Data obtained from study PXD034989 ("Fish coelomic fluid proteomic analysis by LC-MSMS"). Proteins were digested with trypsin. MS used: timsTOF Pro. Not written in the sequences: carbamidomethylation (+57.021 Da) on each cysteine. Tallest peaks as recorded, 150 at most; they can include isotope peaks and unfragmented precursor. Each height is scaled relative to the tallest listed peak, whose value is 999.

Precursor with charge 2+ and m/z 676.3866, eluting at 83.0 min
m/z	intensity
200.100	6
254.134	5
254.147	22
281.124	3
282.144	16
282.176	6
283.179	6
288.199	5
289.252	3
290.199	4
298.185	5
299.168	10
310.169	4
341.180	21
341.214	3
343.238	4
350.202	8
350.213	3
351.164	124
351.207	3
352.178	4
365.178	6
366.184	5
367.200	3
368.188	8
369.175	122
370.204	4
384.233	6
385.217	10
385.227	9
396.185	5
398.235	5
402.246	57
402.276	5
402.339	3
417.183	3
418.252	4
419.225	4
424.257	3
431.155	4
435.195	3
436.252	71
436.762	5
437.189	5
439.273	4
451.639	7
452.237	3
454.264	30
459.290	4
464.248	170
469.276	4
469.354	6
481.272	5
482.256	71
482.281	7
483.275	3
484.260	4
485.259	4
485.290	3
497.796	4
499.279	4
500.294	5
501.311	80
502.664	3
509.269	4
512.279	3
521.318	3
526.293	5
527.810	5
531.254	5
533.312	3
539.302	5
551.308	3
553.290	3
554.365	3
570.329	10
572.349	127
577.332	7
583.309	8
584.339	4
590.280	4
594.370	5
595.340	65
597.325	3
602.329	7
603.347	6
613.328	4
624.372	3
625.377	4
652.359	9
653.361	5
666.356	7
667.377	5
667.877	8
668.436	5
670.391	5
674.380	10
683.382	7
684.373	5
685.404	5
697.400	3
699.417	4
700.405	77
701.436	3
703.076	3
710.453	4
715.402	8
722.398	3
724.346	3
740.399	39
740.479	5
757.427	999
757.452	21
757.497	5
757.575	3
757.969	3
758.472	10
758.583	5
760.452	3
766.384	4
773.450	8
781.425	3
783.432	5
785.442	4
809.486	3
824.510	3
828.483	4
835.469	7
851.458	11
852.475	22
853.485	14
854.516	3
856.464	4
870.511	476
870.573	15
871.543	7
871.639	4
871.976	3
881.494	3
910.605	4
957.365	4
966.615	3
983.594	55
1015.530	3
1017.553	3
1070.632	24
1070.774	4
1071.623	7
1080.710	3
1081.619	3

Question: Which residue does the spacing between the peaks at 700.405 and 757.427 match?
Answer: The gap equals 57.022 and corresponds to glycine (G), which has a residue mass of 57.021.

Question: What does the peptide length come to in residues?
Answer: Length: 13 residues.

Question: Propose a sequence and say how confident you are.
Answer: [Gln->pyro-Glu]-QAVSLLGQAVNIR (prob. 0.99)

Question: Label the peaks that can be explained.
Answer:
int(QA) 200.100
a3 254.147
b3 282.144
y2 288.199
int(LGQ) 299.168
a4 341.180
b4-H2O 351.164
b4 369.175
int(LGQA) 370.204
y3-H2O 384.233
y3-NH3 385.217
int(AVNI) 398.235
y3 402.246
a5 454.264
b5-H2O 464.248
b5 482.256
y4 501.311
y5 572.349
b6-H2O 577.332
b6 595.340
a7 624.372
b7 652.359
b7 13C 653.361
p-H2O^2+ 667.377
p-NH3^2+ 667.877
y6-NH3 683.382
y6 700.405
y7-NH3 740.399
y7 757.427
b9 851.458
y8 870.511
y9 983.594
y10 1070.632

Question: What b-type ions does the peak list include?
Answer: b3, b4, b5, b6, b7 and b9.

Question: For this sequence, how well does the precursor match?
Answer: That is an error of -2.4 ppm, since the calculated m/z is 676.3883.